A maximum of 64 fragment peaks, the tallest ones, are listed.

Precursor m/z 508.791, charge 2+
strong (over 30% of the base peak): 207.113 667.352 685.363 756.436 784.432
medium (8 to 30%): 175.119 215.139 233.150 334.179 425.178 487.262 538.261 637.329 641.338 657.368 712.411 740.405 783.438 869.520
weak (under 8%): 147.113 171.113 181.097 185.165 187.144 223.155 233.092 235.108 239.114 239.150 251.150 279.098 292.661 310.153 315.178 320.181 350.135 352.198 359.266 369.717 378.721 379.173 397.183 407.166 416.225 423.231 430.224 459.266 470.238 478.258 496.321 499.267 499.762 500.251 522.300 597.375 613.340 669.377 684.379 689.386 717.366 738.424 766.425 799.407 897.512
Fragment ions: 233.15: y2; 315.18: b3; 416.23: b4; 487.26: b5; 292.66: b6++; 685.36: b7; 784.43: b8; 897.51: b9; 215.14: y2-H2O; 470.24: b5-NH3; 667.35: b7-H2O; 334.18: b7-H2O++; 766.43: b8-H2O; 459.27: a5; 657.37: a7; 756.44: a8; 869.52: a9
Rank 1: TGRTAPTVIT [very strong]
Modifications: none
Calculated mass: 1015.5662 Da
Intensity explained: 54%
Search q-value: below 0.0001
Source protein: Phosphoglucomutase 1 (PGM1, A0A9L0R332)
Species: Equus caballus
Observed mass: 1015.567 Da
Stretches of unproven order: T1-R3

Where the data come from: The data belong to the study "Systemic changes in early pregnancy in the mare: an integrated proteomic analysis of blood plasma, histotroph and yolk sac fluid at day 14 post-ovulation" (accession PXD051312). Sample from Equus caballus. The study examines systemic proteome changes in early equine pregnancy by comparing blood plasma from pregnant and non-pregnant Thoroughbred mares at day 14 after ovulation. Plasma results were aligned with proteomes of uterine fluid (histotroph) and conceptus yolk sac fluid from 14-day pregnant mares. Enzyme: trypsin. Peptides were fragmented with HCD.